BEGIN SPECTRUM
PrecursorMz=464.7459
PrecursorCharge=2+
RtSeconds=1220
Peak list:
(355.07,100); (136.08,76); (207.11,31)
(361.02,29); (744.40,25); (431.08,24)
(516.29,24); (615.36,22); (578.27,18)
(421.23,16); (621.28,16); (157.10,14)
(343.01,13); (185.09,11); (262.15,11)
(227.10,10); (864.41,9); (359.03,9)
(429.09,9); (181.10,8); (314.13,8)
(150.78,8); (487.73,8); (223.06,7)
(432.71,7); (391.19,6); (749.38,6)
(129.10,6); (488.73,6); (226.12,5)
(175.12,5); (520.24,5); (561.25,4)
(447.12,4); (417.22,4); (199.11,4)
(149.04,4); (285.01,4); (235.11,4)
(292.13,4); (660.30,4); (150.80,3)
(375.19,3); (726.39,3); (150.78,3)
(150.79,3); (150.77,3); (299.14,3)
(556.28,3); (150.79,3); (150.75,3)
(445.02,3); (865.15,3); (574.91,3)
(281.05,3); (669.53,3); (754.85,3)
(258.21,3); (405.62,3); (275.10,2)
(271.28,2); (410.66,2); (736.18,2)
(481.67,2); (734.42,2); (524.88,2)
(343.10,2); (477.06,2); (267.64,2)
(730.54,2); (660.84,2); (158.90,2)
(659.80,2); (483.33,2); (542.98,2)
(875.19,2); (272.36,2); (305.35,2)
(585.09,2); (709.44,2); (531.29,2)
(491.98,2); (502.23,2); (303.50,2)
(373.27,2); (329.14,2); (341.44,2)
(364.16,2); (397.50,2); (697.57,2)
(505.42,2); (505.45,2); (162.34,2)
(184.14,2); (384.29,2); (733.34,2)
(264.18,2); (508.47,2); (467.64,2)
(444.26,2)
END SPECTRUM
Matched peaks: 175.12 = y1 +R, 417.22 = y3 +NQ, 516.29 = y4 +V, 615.36 = y5 +V, 744.40 = y6 +E, 421.23 = y7++ +P, 185.09 = b2 +SP, 314.13 = b3 +E, 726.39 = y6-H2O, 157.10 = a2
Proposed peptide: SPEVVNQR (very strong, 99%)
Calculated monoisotopic mass: 927.4774 Da
Precursor error: -0.2 ppm
Intensity explained: 18%
Backbone bonds with an ion: 6 of 7
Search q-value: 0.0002
Source protein: cGMP-dependent protein kinase (CHLRE_12g493250v5, A8JDQ7)
Position in protein: 306-313
Protein's organism: Chlamydomonas reinhardtii

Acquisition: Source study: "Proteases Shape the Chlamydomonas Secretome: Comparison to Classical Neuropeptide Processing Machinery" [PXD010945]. Species sampled: Chlamydomonas reinhardtii. Sample details: material: soluble secretome of mating gametes; extract: SDS-PAGE gel slice, tryptic digest. Protease used: trypsin. MS/MS acquired on Orbitrap Fusion.